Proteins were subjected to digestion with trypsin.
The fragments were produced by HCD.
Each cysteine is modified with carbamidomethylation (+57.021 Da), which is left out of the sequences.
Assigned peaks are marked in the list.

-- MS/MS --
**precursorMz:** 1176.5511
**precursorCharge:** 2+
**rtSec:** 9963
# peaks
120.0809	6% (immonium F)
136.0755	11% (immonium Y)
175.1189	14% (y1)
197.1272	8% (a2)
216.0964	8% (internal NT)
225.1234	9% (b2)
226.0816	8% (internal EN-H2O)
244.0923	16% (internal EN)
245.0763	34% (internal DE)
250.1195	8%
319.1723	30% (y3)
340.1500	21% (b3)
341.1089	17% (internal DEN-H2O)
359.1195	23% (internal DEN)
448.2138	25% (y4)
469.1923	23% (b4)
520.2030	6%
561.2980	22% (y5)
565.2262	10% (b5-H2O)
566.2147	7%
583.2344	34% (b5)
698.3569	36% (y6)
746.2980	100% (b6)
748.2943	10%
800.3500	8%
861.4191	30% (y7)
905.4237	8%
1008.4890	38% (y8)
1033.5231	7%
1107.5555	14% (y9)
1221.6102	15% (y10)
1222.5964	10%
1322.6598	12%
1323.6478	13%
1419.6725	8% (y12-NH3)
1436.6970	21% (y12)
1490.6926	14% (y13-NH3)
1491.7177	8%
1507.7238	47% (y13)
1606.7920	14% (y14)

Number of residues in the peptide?
It has 20 residues.

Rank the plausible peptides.
(-17.03)-QLDENYVANTNVFYHIEGSR (near certain)

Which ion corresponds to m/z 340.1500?
m/z 340.1500 corresponds to b3, i.e. the first 3 residues (QLD), charge 1+.

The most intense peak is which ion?
m/z 746.2980 is b6: the first 6 residues (QLDENY), charge 1+.